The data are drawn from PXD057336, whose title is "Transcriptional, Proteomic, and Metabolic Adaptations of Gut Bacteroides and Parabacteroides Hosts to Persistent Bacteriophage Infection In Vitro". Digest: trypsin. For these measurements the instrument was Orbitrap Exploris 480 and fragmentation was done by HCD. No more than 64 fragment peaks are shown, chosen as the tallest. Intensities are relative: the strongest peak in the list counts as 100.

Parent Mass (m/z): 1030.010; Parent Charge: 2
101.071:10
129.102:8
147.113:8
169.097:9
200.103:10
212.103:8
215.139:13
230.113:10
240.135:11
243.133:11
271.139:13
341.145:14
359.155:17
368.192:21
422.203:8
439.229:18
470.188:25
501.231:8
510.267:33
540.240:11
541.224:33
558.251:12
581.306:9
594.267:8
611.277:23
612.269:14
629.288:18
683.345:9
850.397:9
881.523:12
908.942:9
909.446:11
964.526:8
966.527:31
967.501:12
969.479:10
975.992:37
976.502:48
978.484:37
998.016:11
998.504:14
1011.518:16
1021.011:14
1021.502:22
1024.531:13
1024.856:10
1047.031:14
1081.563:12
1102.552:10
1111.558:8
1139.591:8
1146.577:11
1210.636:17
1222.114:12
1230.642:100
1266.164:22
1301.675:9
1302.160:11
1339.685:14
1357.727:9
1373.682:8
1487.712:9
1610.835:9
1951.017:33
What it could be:
* EILDTNYQ(deam)GEVINHDVAK (low)
* EILDTN(deam)YQGEVINHDVAK (very low)
The doubt is over which residue is modified.
Neutral mass: 2058.005 Da
Fragment annotation (best match):
101.071:10 (?)
129.102:8 (y1-H2O)
147.113:8 (y1)
169.097:9 (?)
200.103:10 (?)
212.103:8 (?)
215.139:13 (a2)
230.113:10 (?)
240.135:11 (?)
243.133:11 (b2)
271.139:13 (?)
341.145:14 (?)
359.155:17 (?)
368.192:21 (?)
422.203:8 (?)
439.229:18 (?)
470.188:25 (?)
501.231:8 (?)
510.267:33 (?)
540.240:11 (?)
541.224:33 (?)
558.251:12 (?)
581.306:9 (?)
594.267:8 (?)
611.277:23 (?)
612.269:14 (?)
629.288:18 (?)
683.345:9 (y6)
850.397:9 (?)
881.523:12 (?)
908.942:9 (y16++)
909.446:11 (y16++ 13C)
964.526:8 (?)
966.527:31 (?)
967.501:12 (?)
969.479:10 (?)
975.992:37 (?)
976.502:48 (?)
978.484:37 (?)
998.016:11 (?)
998.504:14 (?)
1011.518:16 (?)
1021.011:14 (prec-H2O++)
1021.502:22 (prec-NH3++)
1024.531:13 (y9)
1024.856:10 (?)
1047.031:14 (?)
1081.563:12 (y10)
1102.552:10 (?)
1111.558:8 (?)
1139.591:8 (?)
1146.577:11 (?)
1210.636:17 (?)
1222.114:12 (?)
1230.642:100 (?)
1266.164:22 (?)
1301.675:9 (?)
1302.160:11 (?)
1339.685:14 (?)
1357.727:9 (?)
1373.682:8 (y12)
1487.712:9 (y13)
1610.835:9 (?)
1951.017:33 (?)